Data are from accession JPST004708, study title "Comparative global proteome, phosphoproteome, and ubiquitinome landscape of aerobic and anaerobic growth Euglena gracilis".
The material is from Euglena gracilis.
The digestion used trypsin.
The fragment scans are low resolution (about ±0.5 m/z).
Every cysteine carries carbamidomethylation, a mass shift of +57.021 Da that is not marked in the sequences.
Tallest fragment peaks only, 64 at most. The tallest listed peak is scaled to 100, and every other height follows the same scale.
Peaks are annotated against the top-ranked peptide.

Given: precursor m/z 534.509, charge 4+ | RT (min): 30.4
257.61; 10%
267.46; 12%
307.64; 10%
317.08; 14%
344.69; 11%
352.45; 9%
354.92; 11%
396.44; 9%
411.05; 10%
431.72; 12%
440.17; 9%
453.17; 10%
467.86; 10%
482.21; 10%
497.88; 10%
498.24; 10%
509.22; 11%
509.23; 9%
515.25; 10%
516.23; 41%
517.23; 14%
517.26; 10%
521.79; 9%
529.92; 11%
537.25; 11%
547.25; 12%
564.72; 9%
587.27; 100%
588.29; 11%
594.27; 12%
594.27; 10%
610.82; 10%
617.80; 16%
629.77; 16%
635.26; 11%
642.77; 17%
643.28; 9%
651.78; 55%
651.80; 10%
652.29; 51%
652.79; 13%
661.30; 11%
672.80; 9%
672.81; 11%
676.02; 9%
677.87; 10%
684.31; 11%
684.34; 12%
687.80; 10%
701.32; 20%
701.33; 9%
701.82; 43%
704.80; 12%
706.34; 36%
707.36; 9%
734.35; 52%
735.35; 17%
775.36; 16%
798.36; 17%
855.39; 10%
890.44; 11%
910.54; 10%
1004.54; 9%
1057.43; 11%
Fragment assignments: 498.24 b4-H2O+, 516.23 b4+, 517.23 b4+ 13C, 547.25 y5+, 587.27 b5+, 588.29 b5+ 13C, 594.27 y9++, 651.78 y10++, 684.34 y6+, 701.82 y11++, 706.34 a6+, 734.35 b6+, 735.35 b6+ 13C, 775.36 y12++, 798.36 y7+
ID: DRPFAFVDFK(gg)NHDDAVK
Certainty: 99%
Mods: a diglycine remnant of ubiquitin on K10; Elemental formula: C96H139N27O29